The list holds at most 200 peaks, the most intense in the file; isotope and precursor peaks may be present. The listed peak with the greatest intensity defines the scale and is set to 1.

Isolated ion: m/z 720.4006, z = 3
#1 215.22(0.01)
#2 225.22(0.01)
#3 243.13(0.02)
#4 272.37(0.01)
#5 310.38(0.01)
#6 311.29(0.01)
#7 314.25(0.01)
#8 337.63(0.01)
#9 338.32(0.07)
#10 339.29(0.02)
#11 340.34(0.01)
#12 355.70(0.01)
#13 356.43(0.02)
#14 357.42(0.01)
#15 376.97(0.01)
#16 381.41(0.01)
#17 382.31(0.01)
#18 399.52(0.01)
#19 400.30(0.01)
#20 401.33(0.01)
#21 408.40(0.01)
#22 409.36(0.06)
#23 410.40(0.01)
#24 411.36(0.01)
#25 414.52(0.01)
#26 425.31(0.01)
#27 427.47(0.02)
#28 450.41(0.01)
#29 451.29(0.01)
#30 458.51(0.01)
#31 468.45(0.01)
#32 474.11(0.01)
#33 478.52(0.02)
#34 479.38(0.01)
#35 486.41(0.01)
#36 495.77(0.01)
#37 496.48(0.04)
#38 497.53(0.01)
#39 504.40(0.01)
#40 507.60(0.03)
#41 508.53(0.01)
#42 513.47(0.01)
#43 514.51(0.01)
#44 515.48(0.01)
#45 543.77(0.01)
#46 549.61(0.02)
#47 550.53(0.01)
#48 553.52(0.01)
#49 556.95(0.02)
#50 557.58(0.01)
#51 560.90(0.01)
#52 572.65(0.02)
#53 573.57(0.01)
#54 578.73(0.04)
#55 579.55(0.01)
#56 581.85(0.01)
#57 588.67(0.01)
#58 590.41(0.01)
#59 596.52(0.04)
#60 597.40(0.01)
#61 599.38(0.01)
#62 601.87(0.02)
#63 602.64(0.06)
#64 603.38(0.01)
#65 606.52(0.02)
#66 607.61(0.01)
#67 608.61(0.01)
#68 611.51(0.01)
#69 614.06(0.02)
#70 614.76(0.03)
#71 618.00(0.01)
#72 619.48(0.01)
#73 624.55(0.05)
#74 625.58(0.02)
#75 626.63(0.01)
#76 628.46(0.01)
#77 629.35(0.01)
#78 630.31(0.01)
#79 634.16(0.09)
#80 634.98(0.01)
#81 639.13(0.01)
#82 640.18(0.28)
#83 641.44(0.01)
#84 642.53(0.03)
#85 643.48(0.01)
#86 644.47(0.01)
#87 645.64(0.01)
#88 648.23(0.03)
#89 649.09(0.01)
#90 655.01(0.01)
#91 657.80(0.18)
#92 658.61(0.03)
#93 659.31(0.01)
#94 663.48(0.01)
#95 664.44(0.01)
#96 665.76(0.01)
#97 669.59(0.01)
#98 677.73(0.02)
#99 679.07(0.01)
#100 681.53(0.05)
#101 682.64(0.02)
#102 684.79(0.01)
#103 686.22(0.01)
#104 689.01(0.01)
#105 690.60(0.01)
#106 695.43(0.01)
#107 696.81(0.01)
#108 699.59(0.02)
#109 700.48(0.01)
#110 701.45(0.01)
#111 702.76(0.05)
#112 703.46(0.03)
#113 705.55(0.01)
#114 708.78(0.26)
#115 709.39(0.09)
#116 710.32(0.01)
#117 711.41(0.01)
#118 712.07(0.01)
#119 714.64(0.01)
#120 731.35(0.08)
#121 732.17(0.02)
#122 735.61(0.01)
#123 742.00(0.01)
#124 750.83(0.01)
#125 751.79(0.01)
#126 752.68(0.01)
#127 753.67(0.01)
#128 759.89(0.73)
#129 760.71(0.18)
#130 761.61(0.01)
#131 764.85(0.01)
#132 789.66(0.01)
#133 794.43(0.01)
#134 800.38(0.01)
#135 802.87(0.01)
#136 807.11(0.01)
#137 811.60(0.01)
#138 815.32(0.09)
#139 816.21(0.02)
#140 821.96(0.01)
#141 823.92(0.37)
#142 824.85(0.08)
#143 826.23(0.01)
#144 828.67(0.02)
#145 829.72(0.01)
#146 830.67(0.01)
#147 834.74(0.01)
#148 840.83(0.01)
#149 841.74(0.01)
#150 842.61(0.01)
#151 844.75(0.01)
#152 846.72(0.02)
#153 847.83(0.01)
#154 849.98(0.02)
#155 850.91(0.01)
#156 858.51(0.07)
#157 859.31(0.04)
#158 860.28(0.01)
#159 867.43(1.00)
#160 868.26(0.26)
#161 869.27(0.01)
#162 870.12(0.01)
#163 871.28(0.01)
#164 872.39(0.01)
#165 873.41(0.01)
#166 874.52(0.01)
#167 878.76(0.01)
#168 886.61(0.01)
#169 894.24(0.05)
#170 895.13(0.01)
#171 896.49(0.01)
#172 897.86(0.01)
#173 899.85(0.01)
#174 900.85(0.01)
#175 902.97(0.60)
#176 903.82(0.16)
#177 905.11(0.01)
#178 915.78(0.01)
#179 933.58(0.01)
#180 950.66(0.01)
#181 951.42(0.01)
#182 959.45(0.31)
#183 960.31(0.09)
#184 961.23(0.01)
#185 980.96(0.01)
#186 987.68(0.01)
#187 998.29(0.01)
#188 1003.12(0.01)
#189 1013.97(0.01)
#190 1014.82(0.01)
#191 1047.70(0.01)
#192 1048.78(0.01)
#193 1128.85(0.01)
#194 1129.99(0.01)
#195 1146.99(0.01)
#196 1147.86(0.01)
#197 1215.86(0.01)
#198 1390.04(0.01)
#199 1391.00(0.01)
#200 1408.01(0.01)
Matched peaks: 243.13 [b2]; 338.32 [b3-H2O]; 409.36 [b4-H2O]; 410.40 [b4-H2O iso1]; 507.60 [y9++]; 614.06 [y11++]; 624.55 [y6]; 625.58 [y6 iso1]; 634.16 [y18-NH3+++ or y18-H2O+++]; 640.18 [y18+++]; 642.53 [b6]; 643.48 [b6 iso1]; 657.80 [y12++]; 759.89 [y14++]; 815.32 [y15-NH3++]; 823.92 [y15++]; 867.43 [y16++]; 902.97 [y17++]; 959.45 [y18++]
Candidate peptides:
1. ELLASQGFSNVNFKPLPAVK: 99%
Calculated mass: 2158.1786 Da
Error: +0.6 ppm
Explained intensity: 58%
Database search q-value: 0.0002

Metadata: Organism of origin: Selaginella moellendorffii. Cleaved with trypsin. Instrument = Orbitrap Fusion Lumos. Expect fragment mass errors of up to 0.5 m/z.